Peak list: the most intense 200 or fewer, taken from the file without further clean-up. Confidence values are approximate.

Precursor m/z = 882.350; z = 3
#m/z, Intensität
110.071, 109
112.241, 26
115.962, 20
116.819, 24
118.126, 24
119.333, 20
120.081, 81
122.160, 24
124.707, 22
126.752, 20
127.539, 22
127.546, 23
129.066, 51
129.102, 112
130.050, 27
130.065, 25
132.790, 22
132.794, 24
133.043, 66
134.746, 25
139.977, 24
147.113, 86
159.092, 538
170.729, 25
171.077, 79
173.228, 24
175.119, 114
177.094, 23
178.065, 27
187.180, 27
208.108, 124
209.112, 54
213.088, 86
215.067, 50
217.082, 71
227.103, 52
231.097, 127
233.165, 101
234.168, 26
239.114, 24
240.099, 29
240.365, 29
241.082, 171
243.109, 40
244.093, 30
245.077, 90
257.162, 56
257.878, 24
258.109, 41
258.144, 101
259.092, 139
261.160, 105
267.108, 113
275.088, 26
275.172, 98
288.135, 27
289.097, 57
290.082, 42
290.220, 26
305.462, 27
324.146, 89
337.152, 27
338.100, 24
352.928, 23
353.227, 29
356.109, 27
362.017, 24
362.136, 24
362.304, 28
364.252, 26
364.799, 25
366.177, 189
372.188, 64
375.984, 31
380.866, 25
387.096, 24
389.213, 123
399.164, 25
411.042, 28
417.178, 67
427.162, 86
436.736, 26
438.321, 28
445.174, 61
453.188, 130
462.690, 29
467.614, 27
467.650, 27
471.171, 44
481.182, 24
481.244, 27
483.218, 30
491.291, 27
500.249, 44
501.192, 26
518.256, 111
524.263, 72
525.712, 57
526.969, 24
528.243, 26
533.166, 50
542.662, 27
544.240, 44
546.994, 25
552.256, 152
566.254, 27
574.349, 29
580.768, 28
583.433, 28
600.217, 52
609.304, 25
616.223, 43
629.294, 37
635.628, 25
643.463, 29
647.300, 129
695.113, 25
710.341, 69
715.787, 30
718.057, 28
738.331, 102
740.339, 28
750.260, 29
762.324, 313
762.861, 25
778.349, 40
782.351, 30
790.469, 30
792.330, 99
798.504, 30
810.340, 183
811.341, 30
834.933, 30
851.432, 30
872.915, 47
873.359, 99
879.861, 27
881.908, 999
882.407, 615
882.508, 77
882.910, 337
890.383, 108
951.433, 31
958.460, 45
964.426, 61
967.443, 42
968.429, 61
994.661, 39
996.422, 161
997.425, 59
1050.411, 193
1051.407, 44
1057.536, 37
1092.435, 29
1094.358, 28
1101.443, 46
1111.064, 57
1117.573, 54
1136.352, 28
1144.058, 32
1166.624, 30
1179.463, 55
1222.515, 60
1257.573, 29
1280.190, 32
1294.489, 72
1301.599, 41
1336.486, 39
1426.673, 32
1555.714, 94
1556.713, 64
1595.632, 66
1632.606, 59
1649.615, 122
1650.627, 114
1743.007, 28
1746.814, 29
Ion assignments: 147.11 y1+, 275.17 y2+, 389.21 y3+, 518.26 y4+, 647.30 y5+, 762.32 y6+, 890.38 y7+, 1050.41 y8+, 525.71 y8++, 1179.46 y9+, 1294.49 y10+, 1649.62 y13+, 259.09 b2+, 445.17 b3+, 544.24 b4+, 810.34 b6+, 996.42 b7+, 1222.52 b9+, 1595.63 b12+, 129.10 y1-H2O+, 257.16 y2-H2O+, 258.14 y2-NH3+, 372.19 y3-NH3+, 500.25 y4-H2O+, 629.29 y5-H2O+, 873.36 y7-NH3+, 1632.61 y13-NH3+, 1092.44 y17-NH3++, 241.08 b2-H2O+, 427.16 b3-H2O+, 792.33 b6-H2O+, 130.05 a1+, 231.10 a2+, 417.18 a3+, 782.35 a6+, 968.43 a7+, 217.08 internal ED-CO, 227.10 internal PE, 239.11 internal EH-CO, 243.11 internal NQ, 244.09 internal QD, 245.08 internal ED, 267.11 internal EH, 288.14 internal TW, 289.10 internal C[Carbamidomethyl]Q, 290.08 internal EC[Carbamidomethyl], 324.15 internal HW, 366.18 internal VEH, 453.19 internal EHW, 471.17 internal PEED, 501.19 internal EENQ, 533.17 internal DEC[Carbamidomethyl]Q, 552.26 internal WVEH, 600.22 internal PEEDE, 110.07 Imm-H, 133.04 Imm-C(cam), 159.09 Imm-W, 811.34 b6+ isotope, 997.43 b7+ isotope, 1051.41 y8+ isotope, 1650.63 y13+ isotope
Candidate: [Acetyl]-DTWVEHWPEEDEC[Carbamidomethyl]QDEENQK, 0.99
Molecular formula: C111H153N29O45S
Calculated mass: 2644.0296 Da
Backbone bonds with an ion: 16 of 19
Precursor neutral mass: 2644.028 Da
Order not shown by the fragments: D1-T2, E5-H6, P8-E9

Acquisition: Species: Homo sapiens. The sample: clinical group: histologically normal; time: adult; material: testis; extract: SDS-PAGE gel protein fractionation; method: gel fractionation, LTQ Orbitrap Elite; fraction: 07. Protease: trypsin. The peptide ions were fragmented by HCD.